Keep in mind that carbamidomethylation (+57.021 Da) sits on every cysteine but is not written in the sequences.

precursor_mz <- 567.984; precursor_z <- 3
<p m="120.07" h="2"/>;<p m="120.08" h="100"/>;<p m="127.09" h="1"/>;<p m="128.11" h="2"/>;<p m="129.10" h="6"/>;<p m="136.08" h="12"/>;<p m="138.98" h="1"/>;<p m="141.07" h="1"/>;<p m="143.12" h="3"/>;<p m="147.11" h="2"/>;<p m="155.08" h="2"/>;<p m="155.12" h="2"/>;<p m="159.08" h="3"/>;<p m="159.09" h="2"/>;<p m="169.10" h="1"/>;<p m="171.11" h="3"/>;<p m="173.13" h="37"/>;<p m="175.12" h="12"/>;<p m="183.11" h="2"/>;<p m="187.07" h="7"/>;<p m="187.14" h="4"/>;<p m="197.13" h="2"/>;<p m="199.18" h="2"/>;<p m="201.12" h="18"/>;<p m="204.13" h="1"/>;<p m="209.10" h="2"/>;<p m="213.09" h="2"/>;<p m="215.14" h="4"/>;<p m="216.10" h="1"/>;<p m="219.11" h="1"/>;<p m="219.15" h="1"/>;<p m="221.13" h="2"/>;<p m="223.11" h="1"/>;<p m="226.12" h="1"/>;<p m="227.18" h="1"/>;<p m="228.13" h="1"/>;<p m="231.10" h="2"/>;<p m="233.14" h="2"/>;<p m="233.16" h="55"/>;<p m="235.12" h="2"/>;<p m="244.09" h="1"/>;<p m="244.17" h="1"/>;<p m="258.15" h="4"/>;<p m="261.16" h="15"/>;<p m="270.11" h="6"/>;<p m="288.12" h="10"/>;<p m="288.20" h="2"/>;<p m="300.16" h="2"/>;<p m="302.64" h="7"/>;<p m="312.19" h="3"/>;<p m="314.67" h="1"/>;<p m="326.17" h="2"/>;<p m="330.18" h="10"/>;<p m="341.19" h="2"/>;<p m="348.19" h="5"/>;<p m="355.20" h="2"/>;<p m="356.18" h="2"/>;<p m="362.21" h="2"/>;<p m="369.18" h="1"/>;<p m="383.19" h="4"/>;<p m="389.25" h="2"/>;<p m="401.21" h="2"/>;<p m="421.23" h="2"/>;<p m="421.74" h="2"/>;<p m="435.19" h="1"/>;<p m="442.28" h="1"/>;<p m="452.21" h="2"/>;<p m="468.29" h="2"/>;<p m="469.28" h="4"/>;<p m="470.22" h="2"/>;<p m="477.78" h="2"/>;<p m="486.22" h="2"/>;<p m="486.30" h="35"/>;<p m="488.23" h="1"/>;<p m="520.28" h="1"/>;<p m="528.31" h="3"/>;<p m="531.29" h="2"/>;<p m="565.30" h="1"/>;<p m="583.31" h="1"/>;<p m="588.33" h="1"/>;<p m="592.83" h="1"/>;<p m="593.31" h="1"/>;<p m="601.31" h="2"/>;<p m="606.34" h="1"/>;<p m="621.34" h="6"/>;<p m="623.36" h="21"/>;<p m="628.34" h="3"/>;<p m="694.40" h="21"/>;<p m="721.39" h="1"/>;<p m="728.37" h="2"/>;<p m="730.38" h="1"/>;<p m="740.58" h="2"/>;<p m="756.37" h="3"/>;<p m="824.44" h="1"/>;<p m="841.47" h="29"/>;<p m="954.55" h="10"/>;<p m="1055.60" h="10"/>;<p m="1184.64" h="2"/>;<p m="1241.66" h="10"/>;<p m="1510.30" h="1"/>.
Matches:
  FLSIGETLFAHPTIR | 99%
PTMs: none
Elemental formula: C80H124N20O21
Matched intensity: 82%
Backbone bonds with an ion: 13 of 14
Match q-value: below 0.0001
Protein's organism: Echinococcus multilocularis
Order taken from the database: F1-L2
Fragment matches:
  120.08 imm. F
  143.12 internal IG-CO
  159.08 internal GE-CO
  171.11 internal IG
  173.13 internal LS-CO
  175.12 y1
  183.11 internal LS-H2O
  187.07 internal GE
  187.14 internal TL-CO
  197.13 internal TL-H2O
  201.12 internal LS
  209.10 internal AH
  213.09 internal ET-H2O
  215.14 internal TL
  219.11 internal FA
  231.10 internal ET
  233.16 a2
  235.12 internal HP
  258.15 internal SIG
  261.16 b2
  270.11 internal GET-H2O
  288.12 internal GET
  288.20 y2
  300.16 internal IGE
  312.19 y5++
  330.18 b3-H2O
  348.19 b3
  362.21 internal TLF
  389.25 y3
  401.21 internal IGET
  421.23 y7++
  468.29 y4-H2O
  469.28 y4-NH3
  477.78 y8++
  486.30 y4
  528.31 y9++
  592.83 y10++
  606.34 y5-NH3
  621.34 y11++
  623.36 y5
  694.40 y6
  721.39 y13++
  730.38 b7-H2O
  824.44 y7-NH3
  841.47 y7
  954.55 y8
  1055.60 y9
  1184.64 y10
  1241.66 y11

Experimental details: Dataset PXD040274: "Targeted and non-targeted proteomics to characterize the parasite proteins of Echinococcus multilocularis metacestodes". Derived from Echinococcus multilocularis. Recorded for this sample: material: metacestode vesicle tissue; method: nanoLC C18, Q Exactive, data-dependent label-free. Enzyme used for proteolysis: trypsin. Fragment ions were generated by HCD.